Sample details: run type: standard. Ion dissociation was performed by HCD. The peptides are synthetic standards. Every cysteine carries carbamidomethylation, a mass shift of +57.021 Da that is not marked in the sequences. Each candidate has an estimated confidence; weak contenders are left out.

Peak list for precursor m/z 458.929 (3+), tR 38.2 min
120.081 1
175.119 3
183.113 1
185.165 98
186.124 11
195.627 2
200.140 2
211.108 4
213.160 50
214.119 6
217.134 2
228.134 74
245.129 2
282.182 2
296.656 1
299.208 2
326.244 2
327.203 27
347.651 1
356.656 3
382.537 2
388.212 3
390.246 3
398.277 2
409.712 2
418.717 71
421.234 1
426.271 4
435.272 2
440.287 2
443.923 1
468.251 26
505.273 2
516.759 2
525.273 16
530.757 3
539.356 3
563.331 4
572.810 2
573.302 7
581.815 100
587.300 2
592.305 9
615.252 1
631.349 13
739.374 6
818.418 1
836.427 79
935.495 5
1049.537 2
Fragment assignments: imm(F) 120.081; y1 175.119; a2 185.165; internal-NV-CO 186.124; y3^2 195.627; internal-LN-CO 200.140; b2 213.160; internal-NV 214.119; internal-PF-CO 217.134; internal-LN 228.134; internal-PF 245.129; y5^2 296.656; b3 326.244; internal-VLN 327.203; y10^3 388.212; y3 390.246; y7-H2O^2 409.712; y7^2 418.717; y11^3 421.234; internal-VLNV 426.271; b4 440.287; y8^2 468.251; y4 505.273; y9-NH3^2 516.759; y9^2 525.273; b5 539.356; y10-H2O^2 572.810; y10-NH3^2 573.302; y10^2 581.815; y5 592.305; y11^2 631.349; y6 739.374; y7-H2O 818.418; y7 836.427; y8 935.495; y9 1049.537
Interpretation: LVLNVPFSDSKR, 99%
Theoretical neutral mass: 1373.7667 Da
Neutral mass: 1373.765 Da